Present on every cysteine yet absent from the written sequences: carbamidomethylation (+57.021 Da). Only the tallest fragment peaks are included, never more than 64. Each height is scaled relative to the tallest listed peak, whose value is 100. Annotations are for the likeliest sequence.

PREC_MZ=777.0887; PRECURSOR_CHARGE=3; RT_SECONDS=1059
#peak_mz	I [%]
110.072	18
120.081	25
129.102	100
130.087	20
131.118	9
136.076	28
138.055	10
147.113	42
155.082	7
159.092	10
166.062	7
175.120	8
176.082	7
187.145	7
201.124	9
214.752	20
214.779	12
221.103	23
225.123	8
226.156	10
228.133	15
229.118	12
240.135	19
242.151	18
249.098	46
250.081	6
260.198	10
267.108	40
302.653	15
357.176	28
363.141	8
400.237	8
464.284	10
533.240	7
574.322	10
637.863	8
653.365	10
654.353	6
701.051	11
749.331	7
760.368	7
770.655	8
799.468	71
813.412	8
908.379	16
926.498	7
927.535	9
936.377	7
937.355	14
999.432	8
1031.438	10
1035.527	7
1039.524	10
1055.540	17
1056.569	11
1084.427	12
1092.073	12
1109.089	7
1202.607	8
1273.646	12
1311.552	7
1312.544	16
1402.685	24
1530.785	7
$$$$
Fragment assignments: 129.102 = y(1)-H2O | 799.468 = y(7) | 147.113 = y(1) | 120.081 = imm(F) | 1402.685 = b(12) | 130.087 = y(1)-NH3 | 1055.540 = b(9) | 229.118 = b(2) | 1273.646 = b(11) | 1092.073 = b(19)^2+ | 701.051 = y(18)^3+ | 574.322 = y(5) | 260.198 = y(2) | 464.284 = y(8)^2+ | 653.365 = internal-PKGEQL | 201.124 = a(2) | 637.863 = y(11)^2+ | 1202.607 = b(10) | 400.237 = y(7)^2+ | 813.412 = b(7) | 1035.527 = b(18)^2+ | 1530.785 = b(13) | 926.498 = b(8)
Best hit: IDEEGRIIEFAEKPKGEQLK, almost certain
Mods: none; Chemical formula: C103H169N27O34; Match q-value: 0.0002; Protein: Glucose-1-phosphate adenylyltransferase (LOC100832788, I1I399); Location: 252-271; Protein's organism: Brachypodium distachyon; Precursor neutral mass: 2328.244 Da; Stretches of unproven order: I1-D2, E3-I7, P14-K15, G16-Q18

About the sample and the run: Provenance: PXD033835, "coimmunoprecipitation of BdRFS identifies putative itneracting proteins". Taxon: Brachypodium distachyon. Conditions of this sample: material: leaf; health: healthy; extract: co-immunoprecipitation eluate, in-gel trypsin digest. Protease for the digest: trypsin. Mass spectrometer: Q Exactive HF. Fragmentation method: HCD.